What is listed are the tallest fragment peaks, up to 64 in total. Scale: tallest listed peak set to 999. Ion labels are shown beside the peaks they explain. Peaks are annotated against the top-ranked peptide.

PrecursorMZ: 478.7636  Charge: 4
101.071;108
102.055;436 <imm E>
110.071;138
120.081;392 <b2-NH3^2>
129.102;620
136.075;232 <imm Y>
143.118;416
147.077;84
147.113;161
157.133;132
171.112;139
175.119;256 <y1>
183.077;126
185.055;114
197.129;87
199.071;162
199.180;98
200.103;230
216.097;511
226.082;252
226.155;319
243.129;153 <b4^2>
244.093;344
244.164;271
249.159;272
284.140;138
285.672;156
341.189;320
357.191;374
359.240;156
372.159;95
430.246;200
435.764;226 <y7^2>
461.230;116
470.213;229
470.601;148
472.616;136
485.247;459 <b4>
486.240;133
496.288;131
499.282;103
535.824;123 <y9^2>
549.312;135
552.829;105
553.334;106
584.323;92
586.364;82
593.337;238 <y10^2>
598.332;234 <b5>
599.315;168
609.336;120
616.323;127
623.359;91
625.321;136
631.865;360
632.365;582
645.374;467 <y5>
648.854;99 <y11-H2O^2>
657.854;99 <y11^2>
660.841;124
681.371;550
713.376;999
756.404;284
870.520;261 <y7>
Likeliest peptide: VRNDLEN[Deamidated]SLPKPYLPR
Probability correct: 40%
Observed mass: 1911.025 Da

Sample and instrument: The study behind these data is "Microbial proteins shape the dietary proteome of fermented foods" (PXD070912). Sample conditions: material: tempeh; extract: SDS lysate, S-Trap tryptic peptides. The proteins were cleaved with trypsin. Fragmentation was carried out by HCD, with Orbitrap Exploris 480 as the instrument.